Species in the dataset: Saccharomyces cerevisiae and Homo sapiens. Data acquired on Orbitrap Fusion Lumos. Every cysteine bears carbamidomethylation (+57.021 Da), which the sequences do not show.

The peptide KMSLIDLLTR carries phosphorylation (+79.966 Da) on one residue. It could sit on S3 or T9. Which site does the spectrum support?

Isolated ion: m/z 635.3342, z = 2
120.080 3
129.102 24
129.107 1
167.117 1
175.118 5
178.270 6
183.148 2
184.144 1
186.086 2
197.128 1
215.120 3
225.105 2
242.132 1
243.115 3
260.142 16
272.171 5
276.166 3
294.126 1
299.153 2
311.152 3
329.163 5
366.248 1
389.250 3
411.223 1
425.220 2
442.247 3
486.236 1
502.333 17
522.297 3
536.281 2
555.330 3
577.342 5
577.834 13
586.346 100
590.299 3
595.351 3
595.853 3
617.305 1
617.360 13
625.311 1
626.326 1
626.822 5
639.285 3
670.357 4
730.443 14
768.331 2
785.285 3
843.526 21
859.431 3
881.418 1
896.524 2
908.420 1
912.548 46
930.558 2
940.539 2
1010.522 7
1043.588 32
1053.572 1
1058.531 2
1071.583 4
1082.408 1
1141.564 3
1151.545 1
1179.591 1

Agreement with y4 at 502.333, y6 at 730.443 and y7 at 843.526 is found for S3 but not for T9. The site is S3, and the peptide is written KMS(ph)LIDLLTR.

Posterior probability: 0.99
Labelled peaks: 175.118 is y1, 242.132 is b2-H2O, 243.115 is b2-NH3, 260.142 is b2, 276.166 is y2, 329.163 is b3-H3PO4, 389.250 is y3, 442.247 is b4-H3PO4, 502.333 is y4, 522.297 is y9-H3PO4²⁺, 555.330 is b5-H3PO4, 586.346 is precursor-H3PO4²⁺, 617.360 is y5, 626.326 is precursor-H2O²⁺, 626.822 is precursor-NH3²⁺, 670.357 is b6-H3PO4, 730.443 is y6, 768.331 is b6, 843.526 is y7, 881.418 is b7, 896.524 is b8-H3PO4, 912.548 is y8-H3PO4, 1010.522 is y8, 1043.588 is y9-H3PO4, 1141.564 is y9